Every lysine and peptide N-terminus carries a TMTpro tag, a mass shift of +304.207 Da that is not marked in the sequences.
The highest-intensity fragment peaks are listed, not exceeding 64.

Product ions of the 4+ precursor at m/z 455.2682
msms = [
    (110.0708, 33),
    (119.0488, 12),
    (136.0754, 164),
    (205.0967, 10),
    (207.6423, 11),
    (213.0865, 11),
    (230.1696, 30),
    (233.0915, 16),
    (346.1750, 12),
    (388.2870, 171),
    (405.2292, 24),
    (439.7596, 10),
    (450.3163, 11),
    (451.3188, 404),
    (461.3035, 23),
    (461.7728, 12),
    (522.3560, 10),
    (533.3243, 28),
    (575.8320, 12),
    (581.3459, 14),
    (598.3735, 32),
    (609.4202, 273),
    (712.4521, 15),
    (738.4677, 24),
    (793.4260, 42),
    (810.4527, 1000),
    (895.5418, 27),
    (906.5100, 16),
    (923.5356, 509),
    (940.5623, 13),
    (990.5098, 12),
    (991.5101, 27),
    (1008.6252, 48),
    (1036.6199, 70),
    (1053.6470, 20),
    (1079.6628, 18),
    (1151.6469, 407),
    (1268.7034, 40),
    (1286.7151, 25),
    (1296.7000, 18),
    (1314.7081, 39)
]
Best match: HRPDLID(-h2o)YAK (prob. 0.75)
Fragment ions: 110.0708 = immonium H, 136.0754 = immonium Y, 213.0865 = int PD, 451.3188 = y(1), 522.3560 = y(2), 581.3459 = b(2)-NH3, 598.3735 = b(2), 793.4260 = b(4)-NH3, 810.4527 = b(4), 895.5418 = a(5), 906.5100 = b(5)-NH3, 923.5356 = b(5), 1008.6252 = a(6), 1036.6199 = b(6), 1268.7034 = a(8), 1296.7000 = b(8)

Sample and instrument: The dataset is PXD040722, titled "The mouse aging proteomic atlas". The sample was sourced from Mus musculus. Conditions of this sample: strain: C57BL/6J; genotype: wild type; mixed in run: ages 6, 15, 24 and 30 months. Digest: trypsin. Data acquired on Orbitrap Fusion Lumos.